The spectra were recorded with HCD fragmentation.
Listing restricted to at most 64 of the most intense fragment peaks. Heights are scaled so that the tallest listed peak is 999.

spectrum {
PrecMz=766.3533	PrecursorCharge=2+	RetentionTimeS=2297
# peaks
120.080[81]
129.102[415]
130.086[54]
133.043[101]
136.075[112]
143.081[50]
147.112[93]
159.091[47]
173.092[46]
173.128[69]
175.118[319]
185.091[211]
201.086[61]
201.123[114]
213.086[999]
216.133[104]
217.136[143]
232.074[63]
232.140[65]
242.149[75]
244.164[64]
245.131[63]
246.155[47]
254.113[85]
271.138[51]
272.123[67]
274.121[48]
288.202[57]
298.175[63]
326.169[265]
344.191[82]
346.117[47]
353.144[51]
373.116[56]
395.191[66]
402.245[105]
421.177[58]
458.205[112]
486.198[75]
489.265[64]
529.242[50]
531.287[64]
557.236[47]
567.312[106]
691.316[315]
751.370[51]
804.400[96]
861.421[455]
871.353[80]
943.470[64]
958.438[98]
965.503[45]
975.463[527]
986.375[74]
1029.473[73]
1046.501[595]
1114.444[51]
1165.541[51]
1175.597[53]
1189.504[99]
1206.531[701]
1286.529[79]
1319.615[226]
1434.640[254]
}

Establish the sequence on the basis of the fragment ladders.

Precursor: m/z 766.3533; charge: 2+; neutral mass: 1530.692 Da.

Reading the y ions from the C-terminus, with water plus a proton (19.018) as the start:
y1 175.118: +156.100 = R
y2 288.202: +113.084 = L/I
y3 402.245: +114.043 = N
y4 531.287: +129.042 = E
y5 691.316: +160.029 = C(+57.02)
y6 804.400: +113.084 = L/I
y7 861.421: +57.021 = G
y8 975.463: +114.042 = N
y9 1046.501: +71.038 = A
y10 1206.531: +160.030 = C(+57.02)
y11 1319.615: +113.084 = L/I
y12 1434.640: +115.025 = D
From the end of the y ladder to the whole peptide (MH+): 97.06 = P

We read the b series from the N-terminus, starting from a proton (1.007):
b2 213.086: +212.079 = a gap that may be D + P (this step gives no order)
b3 326.169: +113.083 = L/I
b4 486.198: +160.029 = C(+57.02)
b5 557.236: +71.038 = A

The peptide assignment is PDIC[+57.0215]ANGIC[+57.0215]ENLR, for which the calculated mass is 1530.692 Da. The ladders do not distinguish L from I.

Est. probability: 99%
Peaks accounted for: 133.04: imm C(cam), 175.12: y1, 185.09: a2, 213.09: b2, 232.07: internal C[+57.0215]A, 274.12: internal IC[+57.0215], 288.20: y2, 298.18: a3, 326.17: b3, 346.12: internal C[+57.0215]AN, 402.25: y3, 458.21: a4, 486.20: b4, 529.24: a5, 531.29: y4, 557.24: b5, 691.32: y5, 804.40: y6, 861.42: y7, 958.44: y8-NH3, 975.46: y8, 1029.47: y9-NH3, 1046.50: y9, 1189.50: y10-NH3, 1206.53: y10, 1319.62: y11, 1434.64: y12